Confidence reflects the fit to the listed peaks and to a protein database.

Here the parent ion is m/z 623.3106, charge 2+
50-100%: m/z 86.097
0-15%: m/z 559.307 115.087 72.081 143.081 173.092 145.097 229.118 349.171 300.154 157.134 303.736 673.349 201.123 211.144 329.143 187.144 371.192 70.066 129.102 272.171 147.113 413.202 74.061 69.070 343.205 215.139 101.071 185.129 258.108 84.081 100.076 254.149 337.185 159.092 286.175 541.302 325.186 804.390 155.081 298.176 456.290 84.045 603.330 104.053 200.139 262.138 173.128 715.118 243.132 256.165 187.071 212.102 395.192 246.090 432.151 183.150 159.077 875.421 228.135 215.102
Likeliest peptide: AAIDAMNPLSDK, near certain
Formula: C52H88N14O19S | Monoisotopic mass: 1244.6071 Da | Source protein: Exopolysaccharide export protein/domain GumC/Wzc1 (GumC) (R53137_KAKDMLNK_00104, A0ABN9YNG7) | Species: Fructobacillus tropaeoli
Annotated peaks: y1 147.113, y2 262.138, y3 349.171, y5 559.307, y6 673.349, y7 804.390, y8 875.421, b2 143.081, b3 256.165, b4 371.192, y1-18 129.102, y5-18 541.302, a2 115.087, int AI-28 157.134, int DA-28 159.077, int LS-28 173.128, int PL-28 183.150, int AI 185.129, int DA 187.071, int LS 201.123, int PL 211.144, int NP 212.102, int ID 229.118, int MN 246.090, int PLS 298.176, int AID 300.154, int NPL 325.186, int PLSD 413.202, int DAMN 432.151, imm(P) 70.066, imm(K-17) 84.081, imm(L/I) 86.097, imm(M) 104.053

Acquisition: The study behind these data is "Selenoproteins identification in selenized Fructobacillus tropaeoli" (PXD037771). The sample is from Fructobacillus tropaeoli. Sample conditions: strain: CRL 2034; material: cell-free extract; medium: MRSf; time: 24 h growth; extract: size-exclusion chromatography selenium peak fraction, trypsin digest. Digest: trypsin. Note that the data were acquired on Q Exactive HF with HCD fragmentation.